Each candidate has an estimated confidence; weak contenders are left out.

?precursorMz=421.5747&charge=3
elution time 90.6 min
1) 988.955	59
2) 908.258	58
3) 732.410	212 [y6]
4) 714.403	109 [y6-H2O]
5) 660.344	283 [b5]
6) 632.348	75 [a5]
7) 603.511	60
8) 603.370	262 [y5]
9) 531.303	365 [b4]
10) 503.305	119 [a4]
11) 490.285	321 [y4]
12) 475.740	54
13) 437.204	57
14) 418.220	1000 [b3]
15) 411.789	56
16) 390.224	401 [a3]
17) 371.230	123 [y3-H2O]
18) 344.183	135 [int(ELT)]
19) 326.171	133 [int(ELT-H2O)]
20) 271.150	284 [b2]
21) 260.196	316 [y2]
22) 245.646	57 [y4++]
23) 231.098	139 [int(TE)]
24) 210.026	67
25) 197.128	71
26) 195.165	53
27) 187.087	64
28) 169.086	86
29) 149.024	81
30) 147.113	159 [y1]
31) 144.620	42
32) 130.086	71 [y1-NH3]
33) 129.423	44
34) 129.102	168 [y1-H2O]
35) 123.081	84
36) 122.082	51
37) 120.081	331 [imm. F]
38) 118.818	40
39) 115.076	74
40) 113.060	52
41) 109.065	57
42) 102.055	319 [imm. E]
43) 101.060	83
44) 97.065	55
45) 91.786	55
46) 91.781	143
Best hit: RNFLELTELK
ID confidence: 99%
PTMs: none; Calculated monoisotopic mass: 1261.7030 Da; Mass error: -0.6 ppm; Explained intensity: 78%; Bonds covered: 7 of 9; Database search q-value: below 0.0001; From protein: V-type proton ATPase 116 kDa subunit a 1 (Atp6v0a1, Q9Z1G4); Protein's organism: Mus musculus; Measured neutral mass: 1261.702 Da

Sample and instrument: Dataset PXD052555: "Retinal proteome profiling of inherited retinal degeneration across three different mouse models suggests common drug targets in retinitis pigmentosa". In terms of species, the sample is from Mus musculus. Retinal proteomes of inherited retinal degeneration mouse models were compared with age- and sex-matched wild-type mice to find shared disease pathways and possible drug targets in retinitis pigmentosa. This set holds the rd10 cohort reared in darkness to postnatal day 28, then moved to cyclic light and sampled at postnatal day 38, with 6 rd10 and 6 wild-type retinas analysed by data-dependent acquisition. The sample: material: retina; genotype: wild type; health: healthy; time: postnatal day 38; setting: dark rearing to postnatal day 28, then cyclic light rearing for 9 days; sex: male. The protease used was trypsin. Acquisition details: instrument Q Exactive, fragmentation HCD.